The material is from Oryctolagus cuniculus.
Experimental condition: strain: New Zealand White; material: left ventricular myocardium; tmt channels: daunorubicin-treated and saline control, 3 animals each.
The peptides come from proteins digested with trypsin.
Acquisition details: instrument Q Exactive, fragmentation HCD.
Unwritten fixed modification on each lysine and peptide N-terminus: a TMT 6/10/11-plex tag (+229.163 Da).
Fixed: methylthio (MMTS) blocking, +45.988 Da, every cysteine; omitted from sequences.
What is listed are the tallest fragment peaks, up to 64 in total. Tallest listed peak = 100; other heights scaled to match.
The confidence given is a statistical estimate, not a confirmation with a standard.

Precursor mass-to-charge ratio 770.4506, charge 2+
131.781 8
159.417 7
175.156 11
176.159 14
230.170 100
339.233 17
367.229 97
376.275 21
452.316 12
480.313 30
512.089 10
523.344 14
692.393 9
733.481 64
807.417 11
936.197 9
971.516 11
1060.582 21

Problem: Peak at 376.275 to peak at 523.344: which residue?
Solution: Here the gap is 147.069, a match for phenylalanine (F) with its residue mass of 147.068.

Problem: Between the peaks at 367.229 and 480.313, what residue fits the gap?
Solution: For a gap of 113.084, the match is leucine or isoleucine (L/I), with residue mass 113.084.

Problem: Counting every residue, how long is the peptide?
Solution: 9 residues long.

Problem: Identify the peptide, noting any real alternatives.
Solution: HLPDDPLFK
Confidence: very strong

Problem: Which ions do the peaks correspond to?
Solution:
cleaved tag: 230.170
a1: 339.233
b1: 367.229
y1: 376.275
a2: 452.316
b2: 480.313
y2: 523.344
b4: 692.393
y4: 733.481
b5: 807.417
y7: 1060.582